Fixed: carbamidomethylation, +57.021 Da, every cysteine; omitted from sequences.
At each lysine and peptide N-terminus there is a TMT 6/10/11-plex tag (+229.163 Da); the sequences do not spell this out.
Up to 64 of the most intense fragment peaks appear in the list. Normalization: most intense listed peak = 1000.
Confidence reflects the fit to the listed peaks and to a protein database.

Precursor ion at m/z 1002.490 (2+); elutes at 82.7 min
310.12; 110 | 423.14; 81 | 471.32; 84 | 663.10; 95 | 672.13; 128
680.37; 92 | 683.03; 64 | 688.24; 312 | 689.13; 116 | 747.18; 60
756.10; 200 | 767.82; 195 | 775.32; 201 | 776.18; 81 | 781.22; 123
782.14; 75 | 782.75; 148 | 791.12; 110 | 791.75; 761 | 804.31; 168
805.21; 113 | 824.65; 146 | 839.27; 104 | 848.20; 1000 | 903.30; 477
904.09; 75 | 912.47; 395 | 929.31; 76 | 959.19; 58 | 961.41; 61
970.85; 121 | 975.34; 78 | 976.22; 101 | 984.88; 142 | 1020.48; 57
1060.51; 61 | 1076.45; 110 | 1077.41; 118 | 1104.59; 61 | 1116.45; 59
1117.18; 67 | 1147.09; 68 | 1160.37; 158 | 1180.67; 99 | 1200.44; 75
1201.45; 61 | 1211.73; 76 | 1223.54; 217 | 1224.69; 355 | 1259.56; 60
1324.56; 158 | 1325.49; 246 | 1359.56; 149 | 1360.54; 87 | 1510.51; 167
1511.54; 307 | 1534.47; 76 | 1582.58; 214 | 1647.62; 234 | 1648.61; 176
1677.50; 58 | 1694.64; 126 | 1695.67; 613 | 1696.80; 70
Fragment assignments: y2 310.12; y3 423.14; y6 680.37; y7 781.22; y12 1200.44; b2 471.32; b4 804.31; b7 975.34; b8 1076.45; b9 1223.54; b10 1324.56; b12 1510.51; b14 1694.64; y6-17 663.10; y7 M+1 782.14; b4 M+1 805.21; y12 M+1 1201.45
Rank 1: LQWM(ox)GGGTFTGEALQY, strong
Modified residues: oxidation on M4; Theoretical neutral mass: 2002.9662 Da; Share of listed intensity explained: 18%; Cleavages seen: 9 of 15; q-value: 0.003; Measured neutral mass: 2002.965 Da; Termini: one end was not made by the enzyme; Residues the ladder does not order: L1-Q2, W3-M4, G11-E12, Q15-Y16

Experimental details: The biological source of the sample is Sus scrofa domesticus. Experimental condition: material: lung tissue; tmt mix: control and hydrogen sulfide inhalation lung samples; fraction: fraction 4. Proteins were cut into peptides with trypsin. Measured on Orbitrap Fusion Lumos (CID). The fragment scans are low resolution (about ±0.5 m/z).